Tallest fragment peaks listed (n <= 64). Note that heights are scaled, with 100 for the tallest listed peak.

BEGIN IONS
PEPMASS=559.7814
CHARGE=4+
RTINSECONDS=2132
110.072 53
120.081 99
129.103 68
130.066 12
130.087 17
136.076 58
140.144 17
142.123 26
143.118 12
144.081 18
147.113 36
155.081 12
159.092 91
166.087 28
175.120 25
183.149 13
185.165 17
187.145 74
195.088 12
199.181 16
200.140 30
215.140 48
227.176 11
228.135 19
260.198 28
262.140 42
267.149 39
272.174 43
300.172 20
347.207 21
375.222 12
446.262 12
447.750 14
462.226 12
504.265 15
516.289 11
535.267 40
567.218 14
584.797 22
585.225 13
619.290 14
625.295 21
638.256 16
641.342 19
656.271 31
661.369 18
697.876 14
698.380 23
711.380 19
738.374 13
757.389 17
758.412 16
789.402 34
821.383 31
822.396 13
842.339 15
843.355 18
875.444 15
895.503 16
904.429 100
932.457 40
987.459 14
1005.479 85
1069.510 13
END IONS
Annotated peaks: 175.12 [y1], 347.21 [y3], 462.23 [y4], 625.30 [y5], 738.37 [y6], 875.44 [y7], 932.46 [y8], 1069.51 [y9], 535.27 [y9++], 584.80 [y10++], 641.34 [y11++], 697.88 [y12++], 585.23 [b6], 656.27 [b7], 842.34 [b8], 567.22 [b6-H2O], 638.26 [b7-H2O], 110.07 [immonium H], 136.08 [immonium Y], 159.09 [immonium W]
What it could be:
  HSSADSAWIIVHGHIYDATR, fairly confident
Modifications: none; Calculated monoisotopic mass: 2235.0821 Da; Bond coverage: 13 of 19; Observed mass: 2235.096 Da; Residues the ladder does not order: H1-S6, A18-T19

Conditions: Protease: trypsin. Fragmented using HCD.